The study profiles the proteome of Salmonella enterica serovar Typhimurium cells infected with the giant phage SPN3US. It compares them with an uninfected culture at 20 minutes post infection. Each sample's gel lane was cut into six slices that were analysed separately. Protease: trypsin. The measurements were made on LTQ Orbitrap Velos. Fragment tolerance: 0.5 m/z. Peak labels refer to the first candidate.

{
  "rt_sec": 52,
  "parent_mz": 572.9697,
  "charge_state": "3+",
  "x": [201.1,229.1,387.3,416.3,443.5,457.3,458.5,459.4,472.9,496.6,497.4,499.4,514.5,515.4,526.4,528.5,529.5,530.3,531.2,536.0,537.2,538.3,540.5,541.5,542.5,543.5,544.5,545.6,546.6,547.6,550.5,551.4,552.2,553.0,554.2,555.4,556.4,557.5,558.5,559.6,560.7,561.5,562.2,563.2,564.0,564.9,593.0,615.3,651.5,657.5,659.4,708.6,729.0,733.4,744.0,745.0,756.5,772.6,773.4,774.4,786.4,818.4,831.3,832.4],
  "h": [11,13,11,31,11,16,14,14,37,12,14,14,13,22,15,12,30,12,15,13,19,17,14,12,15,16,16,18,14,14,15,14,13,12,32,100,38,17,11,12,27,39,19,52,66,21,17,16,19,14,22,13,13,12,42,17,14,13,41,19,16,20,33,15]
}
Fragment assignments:
* 416.3 = y3
* 472.9 = b9^2+
* 515.4 = y4
* 526.4 = b5
* 555.4 = y5-NH3
* 556.4 = y5-NH3 isotope
* 651.5 = b13^2+ or y12-H2O^2+
* 659.4 = y6
* 756.5 = y7-NH3
* 773.4 = y7
* 774.4 = y7 isotope
* 831.3 = b8
* 832.4 = b8 isotope
Call: VLANQSM(+15.99)ALNSGVQIR - 0.90
Modified residues: oxidation on M7 | Molecular formula: C71H125N23O24S | Monoisotopic mass: 1715.8989 Da | Matched intensity: 31% | Bonds covered: 6 of 15 | Order taken from the database: V1-Q5, S6-A8, S11-G12, Q14-R16